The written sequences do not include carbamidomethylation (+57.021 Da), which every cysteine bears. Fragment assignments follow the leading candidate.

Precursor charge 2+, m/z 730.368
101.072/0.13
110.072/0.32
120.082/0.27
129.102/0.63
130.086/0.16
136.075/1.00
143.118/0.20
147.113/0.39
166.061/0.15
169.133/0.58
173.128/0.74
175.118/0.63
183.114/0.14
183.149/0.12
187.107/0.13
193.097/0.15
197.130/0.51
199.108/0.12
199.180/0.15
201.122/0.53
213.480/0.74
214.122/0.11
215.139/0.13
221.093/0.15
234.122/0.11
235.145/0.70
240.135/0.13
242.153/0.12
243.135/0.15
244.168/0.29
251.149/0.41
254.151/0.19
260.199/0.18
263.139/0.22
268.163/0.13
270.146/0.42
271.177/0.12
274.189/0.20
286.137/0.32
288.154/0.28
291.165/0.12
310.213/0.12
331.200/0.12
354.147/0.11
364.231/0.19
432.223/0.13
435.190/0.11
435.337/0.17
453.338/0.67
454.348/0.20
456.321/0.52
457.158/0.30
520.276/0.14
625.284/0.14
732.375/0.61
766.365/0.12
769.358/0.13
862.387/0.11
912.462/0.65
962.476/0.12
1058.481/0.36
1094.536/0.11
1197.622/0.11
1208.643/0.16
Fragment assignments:
| m/z | ion |
|---|---|
| 147.113 | y1 +K |
| 260.199 | y2 +L |
| 456.321 | y4 +PV |
| 912.462 | y8 |
| 1197.622 | y11 +DGL |
| 263.139 | b2 +YV |
| 435.190 | b4 +DG |
| 129.102 | y1-H2O |
| 130.086 | y1-NH3 |
| 235.145 | a2 |
| 310.213 | internal PVL |
| 457.158 | internal PEDD |
| 136.075 | imm(Y) |
Call: YVDGLPEDDPVLK, very strong
Mods: none; Molecular formula: C66H102N14O23; Calculated monoisotopic mass: 1458.7242 Da; Bond coverage: 6 of 12; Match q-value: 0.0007; From protein: Serine/threonine-protein kinase PknG (pknG, P9WI73); Position in protein: 349-361; Precursor neutral mass: 1458.721 Da

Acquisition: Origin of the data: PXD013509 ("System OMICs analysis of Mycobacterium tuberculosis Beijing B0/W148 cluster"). The analysed material came from Mycobacterium tuberculosis. Enzymatic digestion was performed using trypsin. These spectra were measured on Q Exactive.